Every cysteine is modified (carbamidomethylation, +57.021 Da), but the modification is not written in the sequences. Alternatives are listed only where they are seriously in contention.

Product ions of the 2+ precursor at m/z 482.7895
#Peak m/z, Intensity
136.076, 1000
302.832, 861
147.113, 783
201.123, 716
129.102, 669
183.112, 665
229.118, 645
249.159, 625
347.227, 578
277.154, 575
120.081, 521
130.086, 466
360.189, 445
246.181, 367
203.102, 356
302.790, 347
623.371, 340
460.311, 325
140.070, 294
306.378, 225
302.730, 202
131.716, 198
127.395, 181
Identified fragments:
| m/z | ion |
|---|---|
| 147.113 | y1 |
| 246.181 | y2 |
| 347.227 | y3 |
| 460.311 | y4 |
| 623.371 | y5 |
| 229.118 | b2 |
| 129.102 | y1-18 |
| 130.086 | y1-17 |
| 201.123 | a2 |
| 249.159 | int(LY-28) |
| 277.154 | int(LY) |
| 136.076 | imm Y |
Peptide call: LDLYITVK [99%]
Share of listed intensity explained: 62%
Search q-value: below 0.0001
Species: Proteus mirabilis
Order not shown by the fragments: L1-D2

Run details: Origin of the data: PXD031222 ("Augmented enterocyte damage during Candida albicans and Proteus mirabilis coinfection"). Organisms in this study: Candida albicans and Proteus mirabilis HI4320. The sample: strain: HI4320; medium: KBM cell culture medium; treatment: none (unconditioned medium); time: 5 h. Digested with trypsin. Acquisition instrument: Q Exactive HF.